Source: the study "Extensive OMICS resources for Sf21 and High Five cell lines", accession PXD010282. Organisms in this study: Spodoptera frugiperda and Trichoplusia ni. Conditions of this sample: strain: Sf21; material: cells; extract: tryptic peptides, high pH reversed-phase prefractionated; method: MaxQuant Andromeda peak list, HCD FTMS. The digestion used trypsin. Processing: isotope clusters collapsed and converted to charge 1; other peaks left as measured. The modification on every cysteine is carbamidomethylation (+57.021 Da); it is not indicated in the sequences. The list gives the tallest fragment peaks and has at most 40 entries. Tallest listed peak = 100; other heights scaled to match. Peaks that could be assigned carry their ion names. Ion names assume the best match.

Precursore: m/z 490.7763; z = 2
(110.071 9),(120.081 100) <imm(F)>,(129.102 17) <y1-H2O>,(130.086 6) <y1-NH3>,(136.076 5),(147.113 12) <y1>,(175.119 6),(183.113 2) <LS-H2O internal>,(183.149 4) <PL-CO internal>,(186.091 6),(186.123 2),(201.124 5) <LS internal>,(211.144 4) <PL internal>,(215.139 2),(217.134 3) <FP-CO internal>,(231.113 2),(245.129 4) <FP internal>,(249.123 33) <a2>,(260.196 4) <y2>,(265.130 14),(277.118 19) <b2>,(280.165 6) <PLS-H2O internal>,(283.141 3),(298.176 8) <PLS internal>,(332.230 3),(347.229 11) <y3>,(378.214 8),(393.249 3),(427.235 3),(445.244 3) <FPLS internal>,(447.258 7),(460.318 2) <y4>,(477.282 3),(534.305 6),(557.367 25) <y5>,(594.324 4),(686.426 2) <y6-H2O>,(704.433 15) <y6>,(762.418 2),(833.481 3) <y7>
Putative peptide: FEFPLSLK, probability 99%
Modifications: none; Precursor error: +0.2 ppm; Share of listed intensity explained: 77%; Cleavages seen: 7 of 7; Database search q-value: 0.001; Peptide ends: one end was not made by the enzyme; Order taken from the database: none